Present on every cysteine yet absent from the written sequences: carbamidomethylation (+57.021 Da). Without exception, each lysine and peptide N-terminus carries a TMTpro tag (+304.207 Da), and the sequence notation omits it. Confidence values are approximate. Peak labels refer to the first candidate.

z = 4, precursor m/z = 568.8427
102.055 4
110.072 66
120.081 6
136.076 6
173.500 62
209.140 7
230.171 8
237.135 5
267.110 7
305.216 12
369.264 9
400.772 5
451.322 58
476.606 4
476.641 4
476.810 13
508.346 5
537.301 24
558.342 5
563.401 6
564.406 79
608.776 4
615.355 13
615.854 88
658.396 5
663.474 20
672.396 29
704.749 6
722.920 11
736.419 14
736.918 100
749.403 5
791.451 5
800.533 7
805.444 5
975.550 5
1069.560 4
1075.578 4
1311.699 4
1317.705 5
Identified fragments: Imm-E (102.055); Imm-H (110.072); Imm-Y (136.076); internal HV-CO (209.140); internal HV (237.135); internal EH (267.110); tag ion (305.216); b1^2 (369.264); y4^2 (400.772); y1 (451.322); b3^2 (476.810); b8^3 (537.301); b4^2 (558.342); y2 (564.406); b5^2 (615.854); y3 (663.474); b6^2 (672.396); b7^2 (736.918); y4 (800.533); b8^2 (805.444)
Possible sequences: {"KTNYDIEHVIK": "99%"}
PTMs: only the fixed ones | Formula: C85[13C]21H173N19[15N]6O28 | Calculated monoisotopic mass: 2271.3409 Da | Explained intensity: 75% | Taxon: Mus musculus | Precursor neutral mass: 2271.342 Da | Stretches of unproven order: T2-N3

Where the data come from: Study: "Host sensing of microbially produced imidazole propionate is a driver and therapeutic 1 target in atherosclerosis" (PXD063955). The material is from Mus musculus. Cleaved with trypsin. Instrument: Orbitrap Fusion (fragmentation by HCD).